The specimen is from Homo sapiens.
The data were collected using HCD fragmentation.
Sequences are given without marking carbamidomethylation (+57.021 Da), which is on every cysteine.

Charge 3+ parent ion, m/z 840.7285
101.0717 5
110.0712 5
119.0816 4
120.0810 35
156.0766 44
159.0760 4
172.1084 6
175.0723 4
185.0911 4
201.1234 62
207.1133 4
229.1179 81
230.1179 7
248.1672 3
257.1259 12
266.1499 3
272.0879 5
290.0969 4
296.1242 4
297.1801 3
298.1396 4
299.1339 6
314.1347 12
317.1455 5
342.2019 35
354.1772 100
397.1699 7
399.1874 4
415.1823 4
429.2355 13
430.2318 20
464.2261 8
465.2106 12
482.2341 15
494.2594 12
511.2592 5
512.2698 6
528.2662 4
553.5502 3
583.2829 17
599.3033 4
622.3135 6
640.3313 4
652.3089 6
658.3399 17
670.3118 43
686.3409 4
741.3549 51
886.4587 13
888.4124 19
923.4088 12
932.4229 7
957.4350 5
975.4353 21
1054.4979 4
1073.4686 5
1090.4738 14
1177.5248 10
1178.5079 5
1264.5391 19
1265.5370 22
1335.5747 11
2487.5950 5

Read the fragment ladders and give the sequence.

The 3+ precursor at m/z 840.7285 corresponds to a neutral mass of 2519.164 Da.

y ladder (C-terminus first), start = water + proton (19.018):
y1 156.0766: +137.0588 = H
y2 257.1259: +101.0493 = T
y3 354.1772: +97.0513 = P
y4 482.2341: +128.0569 = Q
y5 583.2829: +101.0488 = T
y6 670.3118: +87.0289 = S
y7 741.3549: +71.0431 = A
y8 888.4124: +147.0575 = F
y9 975.4353: +87.0229 = S
y10 1090.4738: +115.0385 = D
y11 1177.5248: +87.0510 = S
y12 1264.5391: +87.0143 = S
y13 1335.5747: +71.0356 = A
From the final y ion to the whole peptide (MH+): 1184.60 = residues not identified by this step

b ions in order from the N-terminus, measured from a proton (1.007):
b2 229.1179: +228.1106 = a gap, perhaps D + L/I, or E + V, or M + P
b3 342.2019: +113.0840 = L/I
b4 429.2355: +87.0336 = S
b6 658.3399: +229.1044 = a gap, perhaps Q + T

Joining the ladders at b 658.3399 and y 1335.5747: 527.26 = residues not identified by this step

The steps fix <228.1106>LS<229.1044><527.26>ASSDSFASTQPTH, where a mass stands for residues that they leave open. Any L could be I.

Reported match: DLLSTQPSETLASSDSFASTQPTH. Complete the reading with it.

228.1106 Da is DL, whose residues add up to 228.111.
229.1044 Da is TQ, whose residues add up to 229.106.
527.26 Da is PSETL, whose residues add up to 527.259.
Total: 2519.166 Da calculated, 2519.164 Da from the precursor.

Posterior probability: 99%
Fragment assignments: 354.1772 (y3); 229.1179 (b2); 201.1234 (a2); 741.3549 (y7); 156.0766 (y1); 670.3118 (y6); 120.0810 (imm(F)); 342.2019 (b3); 1265.5370 (y12 iso1); 975.4353 (y9); 430.2318 (int LSTQ); 1264.5391 (y12); 888.4124 (y8); 583.2829 (y5); 658.3399 (b6); 482.2341 (y4); 1090.4738 (y10); 429.2355 (b4); 923.4088 (y18-NH3 2+); 465.2106 (y4-NH3); 314.1347 (int PSE); 257.1259 (y2); 1335.5747 (y13); 1177.5248 (y11); 464.2261 (y4-H2O); 512.2698 (b5-H2O); 299.1339 (int STQ-H2O); 652.3089 (y6-H2O); 110.0712 (imm(H)); 317.1455 (int STQ); 272.0879 (int SSD-H2O); 957.4350 (y9-H2O); 1073.4686 (y10-NH3); 101.0717 (imm(Q)); 528.2662 (int PSETL); 296.1242 (int PSE-H2O); 599.3033 (int PSETLA); 415.1823 (int PSET); 1054.4979 (b10-H2O); 640.3313 (b6-H2O); 185.0911 (int PS); 175.0723 (int SS); 290.0969 (int SSD); 159.0760 (int AS)